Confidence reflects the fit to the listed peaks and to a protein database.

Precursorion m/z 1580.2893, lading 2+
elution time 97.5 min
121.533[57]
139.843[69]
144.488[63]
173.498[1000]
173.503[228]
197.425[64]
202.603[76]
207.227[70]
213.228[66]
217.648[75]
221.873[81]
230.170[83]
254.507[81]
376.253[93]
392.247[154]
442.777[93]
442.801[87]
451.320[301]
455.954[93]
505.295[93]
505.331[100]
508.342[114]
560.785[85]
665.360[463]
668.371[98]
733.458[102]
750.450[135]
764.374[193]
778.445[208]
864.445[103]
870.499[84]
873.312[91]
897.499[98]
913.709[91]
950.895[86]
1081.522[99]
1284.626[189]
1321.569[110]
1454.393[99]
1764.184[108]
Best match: [+304.2071]-SLC[+57.0215]IPFNPLC[+57.0215]ELQPGAMC[+57.0215]VC[+57.0215]GK[+304.2071] [fairly high]
PTMs: a TMTpro tag on the N-terminus, carbamidomethylation on C3, carbamidomethylation on C10, carbamidomethylation on C18, carbamidomethylation on C20 and a TMTpro tag on K22; Precursor mass error: -2.0 ppm; Observed mass: 3158.564 Da
Labelled peaks: {"392.247": "b1", "451.320": "y1", "505.331": "b2", "508.342": "y2", "665.360": "b3", "668.371": "y3", "750.450": "a4", "778.445": "b4"}

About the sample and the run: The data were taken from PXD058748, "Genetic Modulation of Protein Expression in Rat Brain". In terms of species, the sample is from Rattus norvegicus. The sample: material: whole brain. Digest: trypsin. Setup: Orbitrap Fusion, HCD.